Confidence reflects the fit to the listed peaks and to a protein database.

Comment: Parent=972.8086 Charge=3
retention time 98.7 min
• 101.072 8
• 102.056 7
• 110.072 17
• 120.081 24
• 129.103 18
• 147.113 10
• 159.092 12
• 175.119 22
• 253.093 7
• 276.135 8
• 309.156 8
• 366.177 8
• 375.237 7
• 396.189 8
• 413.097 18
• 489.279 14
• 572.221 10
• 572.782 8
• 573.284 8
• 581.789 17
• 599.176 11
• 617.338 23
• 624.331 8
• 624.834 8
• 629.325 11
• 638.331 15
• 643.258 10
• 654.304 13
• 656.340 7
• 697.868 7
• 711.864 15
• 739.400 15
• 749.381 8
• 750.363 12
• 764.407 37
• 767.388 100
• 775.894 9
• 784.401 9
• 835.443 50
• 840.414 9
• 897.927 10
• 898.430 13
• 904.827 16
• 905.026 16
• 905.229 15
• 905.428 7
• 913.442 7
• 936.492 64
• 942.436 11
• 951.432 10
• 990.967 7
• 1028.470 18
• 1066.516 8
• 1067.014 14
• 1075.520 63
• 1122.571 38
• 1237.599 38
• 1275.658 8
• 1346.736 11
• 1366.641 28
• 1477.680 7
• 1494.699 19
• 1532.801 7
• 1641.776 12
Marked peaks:
| m/z | ion |
|---|---|
| 175.12 | y1 |
| 375.24 | y3 |
| 489.28 | y4 |
| 617.34 | y5 |
| 764.41 | y6 |
| 835.44 | y7 |
| 936.49 | y8 |
| 1122.57 | y9 |
| 1237.60 | y10 |
| 1366.64 | y11 |
| 1494.70 | y12 |
| 1641.78 | y13 |
| 654.30 | b5 |
| 767.39 | b6 |
| 581.79 | b10^2 |
| 1275.66 | b11 |
| 638.33 | b11^2 |
| 711.86 | b12^2 |
| 775.89 | b13^2 |
| 840.41 | b14^2 |
| 897.93 | b15^2 |
| 990.97 | b16^2 |
| 1477.68 | y12-NH3 |
| 1066.52 | y18-H2O^2 |
| 1067.01 | y18-NH3^2 |
| 749.38 | b6-H2O |
| 750.36 | b6-NH3 |
| 572.78 | b10-H2O^2 |
| 629.33 | b11-H2O^2 |
| 253.09 | internal DH |
| 276.14 | internal FQ |
| 309.16 | internal PPN |
| 366.18 | internal LDH |
| 396.19 | internal PPNS |
| 656.34 | internal PPNSLF |
| 101.07 | Imm-Q |
| 102.06 | Imm-E |
| 110.07 | Imm-H |
| 120.08 | Imm-F |
| 159.09 | Imm-W |
| 573.28 | b10-H2O^2 iso1 |
| 898.43 | b15^2 iso1 |
Top hit: C[+57.0215]KLDHIPPNSLFQEDWTAFQNSIR (prob. 0.98)
Molecular formula: C130H194N36O39S | Mass error: +0.5 ppm | Intensity explained: 71% | Cleavages seen: 15 of 23 | Precursor neutral mass: 2915.404 Da

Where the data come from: Sample: Homo sapiens. Sample conditions: material: bladder tissue; method: LC-MS/MS, Q Exactive HF. Digest: trypsin. How were the ions fragmented? By HCD.